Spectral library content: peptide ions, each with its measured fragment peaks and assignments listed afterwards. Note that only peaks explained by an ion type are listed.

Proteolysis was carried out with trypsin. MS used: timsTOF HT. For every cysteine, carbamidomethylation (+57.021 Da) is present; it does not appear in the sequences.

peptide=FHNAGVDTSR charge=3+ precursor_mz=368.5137
m/z: 245.127; Int: 2.7 y2-17
m/z: 257.141; Int: 3.6 a2
m/z: 262.152; Int: 4.4 y2
m/z: 285.134; Int: 17.0 b2
m/z: 323.145; Int: 2.0 HNA internal
m/z: 345.190; Int: 1.9 y3-18
m/z: 346.169; Int: 2.2 y3-17
m/z: 363.198; Int: 35.6 y3
m/z: 380.166; Int: 9.7 HNAG internal
m/z: 382.155; Int: 1.6 b3-17
m/z: 399.177; Int: 20.0 b3
m/z: 456.200; Int: 3.5 b9-18(2+)
m/z: 460.213; Int: 20.5 y4-18
m/z: 461.197; Int: 3.8 y4-17
m/z: 470.214; Int: 4.4 b4
m/z: 478.226; Int: 100.0 y4
m/z: 499.240; Int: 12.6 a5
m/z: 510.210; Int: 8.4 b5-17
m/z: 527.237; Int: 57.7 b5
m/z: 559.281; Int: 2.3 y5-18
m/z: 577.294; Int: 8.9 y5
m/z: 598.309; Int: 5.8 a6
m/z: 609.284; Int: 1.5 b6-17
m/z: 616.308; Int: 2.1 y6-18
m/z: 626.305; Int: 6.2 b6
m/z: 634.316; Int: 2.2 y6
Posterior probability: 0.99